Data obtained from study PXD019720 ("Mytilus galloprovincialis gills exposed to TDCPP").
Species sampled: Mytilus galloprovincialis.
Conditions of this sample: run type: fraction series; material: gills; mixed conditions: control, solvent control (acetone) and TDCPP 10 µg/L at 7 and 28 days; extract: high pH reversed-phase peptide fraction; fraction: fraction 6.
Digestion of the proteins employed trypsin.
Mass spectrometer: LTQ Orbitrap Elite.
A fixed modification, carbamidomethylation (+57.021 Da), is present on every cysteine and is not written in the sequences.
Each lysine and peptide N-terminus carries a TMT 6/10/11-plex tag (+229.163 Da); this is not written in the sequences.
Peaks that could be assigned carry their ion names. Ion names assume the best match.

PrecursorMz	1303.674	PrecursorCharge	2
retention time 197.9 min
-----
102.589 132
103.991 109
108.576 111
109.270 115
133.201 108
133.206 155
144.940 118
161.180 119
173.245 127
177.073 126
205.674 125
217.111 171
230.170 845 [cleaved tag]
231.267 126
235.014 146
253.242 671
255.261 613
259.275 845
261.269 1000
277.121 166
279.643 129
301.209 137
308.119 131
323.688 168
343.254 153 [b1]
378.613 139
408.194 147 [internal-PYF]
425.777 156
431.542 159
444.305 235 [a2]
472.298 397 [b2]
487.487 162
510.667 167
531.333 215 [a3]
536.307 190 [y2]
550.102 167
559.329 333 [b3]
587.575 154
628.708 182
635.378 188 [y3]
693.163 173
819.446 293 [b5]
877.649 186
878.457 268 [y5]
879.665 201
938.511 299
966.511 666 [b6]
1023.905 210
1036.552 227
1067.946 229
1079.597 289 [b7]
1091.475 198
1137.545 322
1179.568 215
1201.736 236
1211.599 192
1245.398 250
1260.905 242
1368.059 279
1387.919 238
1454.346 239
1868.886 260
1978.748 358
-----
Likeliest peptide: LESPYFLYNLCVNEVCK (prob. 99%)
Modified residues: only the fixed ones
Calculated mass: 2605.3326 Da
Intensity explained: 27%
Bond coverage: 9 of 16
Protein's organism: Mytilus galloprovincialis